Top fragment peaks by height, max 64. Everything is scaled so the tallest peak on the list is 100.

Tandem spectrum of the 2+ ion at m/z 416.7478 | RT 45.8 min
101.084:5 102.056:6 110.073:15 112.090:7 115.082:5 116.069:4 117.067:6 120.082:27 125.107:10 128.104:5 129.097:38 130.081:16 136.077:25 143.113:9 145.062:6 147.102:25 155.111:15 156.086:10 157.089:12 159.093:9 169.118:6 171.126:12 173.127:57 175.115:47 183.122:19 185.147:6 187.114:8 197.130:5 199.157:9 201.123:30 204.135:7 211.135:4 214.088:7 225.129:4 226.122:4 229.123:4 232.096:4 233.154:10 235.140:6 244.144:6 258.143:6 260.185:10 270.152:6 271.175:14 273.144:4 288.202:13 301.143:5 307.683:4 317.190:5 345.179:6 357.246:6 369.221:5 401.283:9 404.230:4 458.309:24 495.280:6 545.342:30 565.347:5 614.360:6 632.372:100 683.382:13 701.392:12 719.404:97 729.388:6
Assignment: LSSSGLLR [confident, 99%]
Monoisotopic mass: 831.4814 Da
Cleavages seen: 6 of 7
Precursor neutral mass: 831.481 Da
Residues the ladder does not order: L7-R8
Assigned peaks: 117.067 = internal SG-CO, 145.062 = internal SG, 173.127 = a2, 201.123 = b2, 258.143 = internal SGL, 271.175 = y2-NH3, 288.202 = y2, 307.683 = y6-H2O++, 345.179 = internal SSGL, 401.283 = y3, 458.309 = y4, 545.342 = y5, 614.360 = y6-H2O, 632.372 = y6, 701.392 = y7-H2O, 719.404 = y7

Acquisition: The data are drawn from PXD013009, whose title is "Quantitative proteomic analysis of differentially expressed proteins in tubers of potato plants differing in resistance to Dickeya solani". Derived from Solanum tuberosum. The proteins had been digested by trypsin. These spectra were measured on Q Exactive.